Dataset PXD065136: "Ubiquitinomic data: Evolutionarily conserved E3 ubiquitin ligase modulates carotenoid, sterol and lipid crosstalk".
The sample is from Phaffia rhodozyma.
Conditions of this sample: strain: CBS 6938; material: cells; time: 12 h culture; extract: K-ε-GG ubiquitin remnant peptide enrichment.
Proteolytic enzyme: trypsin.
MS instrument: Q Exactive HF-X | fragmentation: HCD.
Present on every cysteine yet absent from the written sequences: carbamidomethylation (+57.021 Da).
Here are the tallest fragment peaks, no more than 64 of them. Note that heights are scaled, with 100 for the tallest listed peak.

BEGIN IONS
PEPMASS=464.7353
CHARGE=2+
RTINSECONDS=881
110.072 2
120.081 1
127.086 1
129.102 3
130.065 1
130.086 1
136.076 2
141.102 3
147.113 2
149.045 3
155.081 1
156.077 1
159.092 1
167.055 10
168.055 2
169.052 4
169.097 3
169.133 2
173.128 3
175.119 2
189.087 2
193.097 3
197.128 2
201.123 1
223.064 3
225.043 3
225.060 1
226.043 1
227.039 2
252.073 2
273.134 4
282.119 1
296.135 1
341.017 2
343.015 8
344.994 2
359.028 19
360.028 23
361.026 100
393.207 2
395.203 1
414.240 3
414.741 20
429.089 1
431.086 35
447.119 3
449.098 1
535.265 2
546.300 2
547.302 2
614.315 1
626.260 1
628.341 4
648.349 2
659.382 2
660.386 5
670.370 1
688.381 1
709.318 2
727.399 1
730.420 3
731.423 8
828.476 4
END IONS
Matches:
  NWGTHVSK (90%)
Modifications: none; Calculated mass: 927.4563 Da; Error: -0.2 ppm; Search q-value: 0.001
Peak identities:
* 110.07 = H immonium
* 129.10 = y1-H2O
* 130.09 = y1-NH3
* 147.11 = y1
* 159.09 = W immonium
* 273.13 = a2
* 628.34 = y6